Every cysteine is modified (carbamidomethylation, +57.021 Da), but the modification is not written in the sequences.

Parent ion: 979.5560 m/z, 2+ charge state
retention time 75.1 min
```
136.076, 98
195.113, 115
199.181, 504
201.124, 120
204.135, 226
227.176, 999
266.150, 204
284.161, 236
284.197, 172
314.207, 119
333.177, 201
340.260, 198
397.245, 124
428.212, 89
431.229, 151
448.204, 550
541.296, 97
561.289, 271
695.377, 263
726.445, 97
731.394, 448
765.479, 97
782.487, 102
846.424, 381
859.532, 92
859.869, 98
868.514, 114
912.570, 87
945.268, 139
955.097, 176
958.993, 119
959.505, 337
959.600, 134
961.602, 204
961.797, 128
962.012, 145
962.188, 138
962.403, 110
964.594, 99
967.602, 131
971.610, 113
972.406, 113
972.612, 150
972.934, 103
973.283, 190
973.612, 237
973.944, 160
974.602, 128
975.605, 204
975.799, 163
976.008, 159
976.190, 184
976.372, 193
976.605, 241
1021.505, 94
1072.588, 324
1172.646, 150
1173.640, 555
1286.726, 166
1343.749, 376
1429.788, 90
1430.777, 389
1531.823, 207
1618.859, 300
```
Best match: LLLSTSGLTLLN[+0.9840]GLLN[+0.9840]EGK 99%
Molecular formula: C87H152N20O30
Error: -0.4 ppm
Bonds covered: 15 of 18
Organism: Synechocystis sp.
Order not fixed by the main ion series: G13-L14, G18-K19
Labelled peaks:
| m/z | ion |
|---|---|
| 199.181 | a2 |
| 201.124 | int LS |
| 204.135 | y2 |
| 227.176 | b2 |
| 284.197 | int GLL |
| 314.207 | int LLS |
| 333.177 | y3 |
| 340.260 | b3 |
| 448.204 | y4 |
| 561.289 | y5 |
| 731.394 | y7 |
| 846.424 | y8 |
| 868.514 | b9-H2O |
| 959.505 | y9 |
| 1072.588 | y10 |
| 1173.640 | y11 |
| 1286.726 | y12 |
| 1343.749 | y13 |
| 1430.777 | y14 |
| 1531.823 | y15 |
| 1618.859 | y16 |

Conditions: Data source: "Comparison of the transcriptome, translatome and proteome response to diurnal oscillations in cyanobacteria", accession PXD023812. Organism of origin: Synechocystis sp. PCC 6803 substr. GT-I. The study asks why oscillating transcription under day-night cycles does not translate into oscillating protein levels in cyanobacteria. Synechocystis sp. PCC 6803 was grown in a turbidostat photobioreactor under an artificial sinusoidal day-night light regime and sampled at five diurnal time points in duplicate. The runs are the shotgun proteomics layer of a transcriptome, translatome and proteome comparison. Sample details: strain: PCC 6803 substrain GT-I; material: cells; medium: BG-11; setting: turbidostat photobioreactor, artificial day-night light regime, 7% CO2. Digestion of the proteins employed trypsin. Precursors were fragmented using HCD; instrument: Q Exactive HF.